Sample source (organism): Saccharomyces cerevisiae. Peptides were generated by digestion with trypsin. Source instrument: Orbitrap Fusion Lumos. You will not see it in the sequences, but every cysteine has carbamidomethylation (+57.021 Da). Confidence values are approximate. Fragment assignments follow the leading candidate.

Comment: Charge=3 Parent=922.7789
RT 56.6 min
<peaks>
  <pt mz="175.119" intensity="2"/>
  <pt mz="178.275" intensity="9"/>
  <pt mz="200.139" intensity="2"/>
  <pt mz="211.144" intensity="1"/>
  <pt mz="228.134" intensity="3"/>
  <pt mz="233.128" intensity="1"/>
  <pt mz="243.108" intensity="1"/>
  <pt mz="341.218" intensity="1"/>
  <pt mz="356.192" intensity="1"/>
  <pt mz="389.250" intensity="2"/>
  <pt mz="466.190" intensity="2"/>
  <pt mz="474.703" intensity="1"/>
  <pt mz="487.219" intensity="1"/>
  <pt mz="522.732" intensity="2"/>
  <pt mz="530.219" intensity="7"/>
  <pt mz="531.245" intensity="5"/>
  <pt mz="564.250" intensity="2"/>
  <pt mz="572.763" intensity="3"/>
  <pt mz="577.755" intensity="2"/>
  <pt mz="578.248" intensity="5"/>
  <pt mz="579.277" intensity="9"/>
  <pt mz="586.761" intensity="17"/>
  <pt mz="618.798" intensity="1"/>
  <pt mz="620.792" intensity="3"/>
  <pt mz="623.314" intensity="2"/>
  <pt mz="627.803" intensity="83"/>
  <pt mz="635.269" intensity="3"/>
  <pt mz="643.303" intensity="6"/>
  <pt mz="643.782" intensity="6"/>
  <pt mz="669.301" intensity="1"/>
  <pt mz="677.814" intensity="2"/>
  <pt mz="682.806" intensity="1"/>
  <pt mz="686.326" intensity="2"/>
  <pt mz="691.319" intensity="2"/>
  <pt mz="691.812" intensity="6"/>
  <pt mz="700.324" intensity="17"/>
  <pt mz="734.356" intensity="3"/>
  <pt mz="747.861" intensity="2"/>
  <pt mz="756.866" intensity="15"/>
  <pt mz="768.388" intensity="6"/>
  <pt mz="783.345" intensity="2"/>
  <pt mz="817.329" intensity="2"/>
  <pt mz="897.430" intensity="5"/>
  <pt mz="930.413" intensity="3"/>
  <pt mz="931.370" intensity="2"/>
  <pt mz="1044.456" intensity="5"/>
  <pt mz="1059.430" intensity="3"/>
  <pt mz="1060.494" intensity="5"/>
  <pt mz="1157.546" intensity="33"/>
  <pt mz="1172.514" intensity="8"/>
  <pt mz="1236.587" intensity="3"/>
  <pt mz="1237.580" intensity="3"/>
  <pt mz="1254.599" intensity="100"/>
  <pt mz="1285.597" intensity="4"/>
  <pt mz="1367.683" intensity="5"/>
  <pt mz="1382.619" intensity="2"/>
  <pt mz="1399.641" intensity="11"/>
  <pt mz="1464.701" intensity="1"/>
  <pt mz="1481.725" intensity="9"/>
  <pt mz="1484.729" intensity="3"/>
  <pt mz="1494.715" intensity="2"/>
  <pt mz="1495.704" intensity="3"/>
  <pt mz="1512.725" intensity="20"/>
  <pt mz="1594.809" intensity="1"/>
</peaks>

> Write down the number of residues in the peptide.
A total of 23 residues.

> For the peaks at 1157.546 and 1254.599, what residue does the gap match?
For a gap of 97.053, the match is proline (P), with residue mass 97.053.

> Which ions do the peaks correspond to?
- y1 +R, 175.119
- y3 +TL, 389.250
- y6 +SYE, 768.388
- y7 +E, 897.430
- y8 +Y, 1060.494
- y9 +P, 1157.546
- y9 2+, 579.277
- y10 +P, 1254.599
- y10 2+, 627.803
- y11 +L, 1367.683
- y12 +N, 1481.725
- y13 +L, 1594.809
- b2 +LP, 211.144
- b6, 623.314
- b7 +C, 783.345
- b8 +F, 930.413
- b9 +N, 1044.456
- b9 2+, 522.732
- b10 +Q, 1172.514
- b10 2+, 586.761
- b11 +L, 1285.597
- b11 2+, 643.303
- b12 +N, 1399.641
- b12 2+, 700.324
- b13 +L, 1512.725
- b13 2+, 756.866
- y10-H2O, 1236.587
- y10-NH3, 1237.580
- y10-H2O 2+, 618.798
- y12-NH3, 1464.701
- b10-H2O 2+, 577.755
- b10-NH3 2+, 578.248
- b12-NH3, 1382.619
- b12-H2O 2+, 691.319
- b12-NH3 2+, 691.812
- b13-H2O, 1494.715
- b13-NH3, 1495.704
- b13-H2O 2+, 747.861
- a13, 1484.729
- internal-LN-CO, 200.139
- internal-LN, 228.134
- internal-NQ, 243.108
- internal-LNL, 341.218
- internal-NQL, 356.192
- internal-PPYE, 487.219

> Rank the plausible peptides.
LPSSHTCFNQLNLPPYESYETLR
Chance of being right: 0.99
Other contenders: -

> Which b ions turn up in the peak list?
b2, b6, b7, b8, b9, b10, b11, b12 and b13.

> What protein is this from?
E3 ubiquitin-protein ligase TOM1 (TOM1, Q03280), residues 3229 to 3251.

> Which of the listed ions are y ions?
y1, y3, y6, y7, y8, y9, y10, y11, y12 and y13.

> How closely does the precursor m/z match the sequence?
Compared with the calculated m/z (922.7779), the error amounts to +1.1 ppm.